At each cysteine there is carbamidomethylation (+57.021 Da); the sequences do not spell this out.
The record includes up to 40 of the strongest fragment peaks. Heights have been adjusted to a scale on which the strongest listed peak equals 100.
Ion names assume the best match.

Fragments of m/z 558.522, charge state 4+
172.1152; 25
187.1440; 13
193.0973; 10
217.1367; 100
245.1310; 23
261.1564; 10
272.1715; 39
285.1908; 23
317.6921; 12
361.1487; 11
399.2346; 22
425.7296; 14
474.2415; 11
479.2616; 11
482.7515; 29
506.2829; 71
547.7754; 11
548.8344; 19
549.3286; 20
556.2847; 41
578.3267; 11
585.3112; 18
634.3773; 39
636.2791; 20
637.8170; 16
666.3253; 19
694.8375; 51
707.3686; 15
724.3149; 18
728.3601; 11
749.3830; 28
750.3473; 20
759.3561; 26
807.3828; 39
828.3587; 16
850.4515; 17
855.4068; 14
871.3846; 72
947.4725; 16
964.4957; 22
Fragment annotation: y4+ = 506.2829, y12++ = 694.8375, y9++ = 556.2847, y5+ = 634.3773, y2+ = 272.1715, y8++ = 482.7515, y13++ = 759.3561, b2+ = 285.1908, y4-NH3++ = 245.1310, y8+ = 964.4957, b3+ = 399.2346, y13-H2O++ = 750.3473, y11++ = 666.3253, b4+ = 585.3112, y7+ = 850.4515, y10++ = 637.8170, y8-NH3+ = 947.4725, y7++ = 425.7296, y5++ = 317.6921, y9-NH3++ = 547.7754, y8-NH3++ = 474.2415
Best candidate: [Carbamyl]-LKNWEEGGYFNTDKPHPR
Confidence: 99%
Formula: C100H143N29O30 | Explained intensity: 54% | Cleavages seen: 13 of 17 | Protein match: Fatty acid CoA ligase Acsl3 (ACSL3, O95573) | Position in protein: 508-525

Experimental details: The sample material stems from Homo sapiens. The sample was digested using trypsin. For these spectra the fragmentation method was HCD.